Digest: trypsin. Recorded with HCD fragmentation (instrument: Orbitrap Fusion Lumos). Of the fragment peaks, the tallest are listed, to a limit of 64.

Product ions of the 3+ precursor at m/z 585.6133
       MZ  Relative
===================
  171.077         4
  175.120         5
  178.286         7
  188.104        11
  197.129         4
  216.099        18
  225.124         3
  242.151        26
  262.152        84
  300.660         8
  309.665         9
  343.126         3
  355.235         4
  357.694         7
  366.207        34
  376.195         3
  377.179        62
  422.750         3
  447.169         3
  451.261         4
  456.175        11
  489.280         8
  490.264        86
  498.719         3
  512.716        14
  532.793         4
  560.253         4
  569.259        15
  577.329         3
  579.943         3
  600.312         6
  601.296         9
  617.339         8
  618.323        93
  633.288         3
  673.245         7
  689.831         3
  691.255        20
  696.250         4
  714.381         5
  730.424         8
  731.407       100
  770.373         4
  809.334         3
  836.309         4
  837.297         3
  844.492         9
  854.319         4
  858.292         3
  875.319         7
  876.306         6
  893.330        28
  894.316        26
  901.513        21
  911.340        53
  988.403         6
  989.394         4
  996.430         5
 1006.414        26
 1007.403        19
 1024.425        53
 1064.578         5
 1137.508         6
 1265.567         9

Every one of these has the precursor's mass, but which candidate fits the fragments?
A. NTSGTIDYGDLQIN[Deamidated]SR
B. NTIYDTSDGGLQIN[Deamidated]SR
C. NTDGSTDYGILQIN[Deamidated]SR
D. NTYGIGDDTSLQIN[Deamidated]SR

It is C, NTDGSTDYGILQIN[Deamidated]SR. Matching the b and y ions to the spectrum gives 13 for A, 13 for B, 22 for C and 13 for D.

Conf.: 98%
Marked peaks: 175.120 y(1) | 188.104 a(2) | 216.099 b(2) | 242.151 LQ internal | 262.152 y(2) | 300.660 y(5)-H2O^2+ | 309.665 y(5)^2+ | 355.235 ILQ internal | 357.694 y(6)-NH3^2+ | 366.207 y(6)^2+ | 377.179 y(3) | 422.750 y(7)^2+ | 451.261 y(8)^2+ | 490.264 y(4) | 532.793 y(9)^2+ | 579.943 precursor-NH3^3+ | 600.312 y(5)-H2O | 601.296 y(5)-NH3 | 618.323 y(5) | 673.245 b(7)-H2O | 691.255 b(7) | 714.381 y(6)-NH3 | 731.407 y(6) | 770.373 y(14)^2+ | 836.309 b(8)-H2O | 837.297 b(8)-NH3 | 844.492 y(7) | 854.319 b(8) | 893.330 b(9)-H2O | 894.316 b(9)-NH3 | 901.513 y(8) | 911.340 b(9) | 996.430 a(10) | 1006.414 b(10)-H2O | 1007.403 b(10)-NH3 | 1024.425 b(10) | 1064.578 y(9) | 1137.508 b(11) | 1265.567 b(12)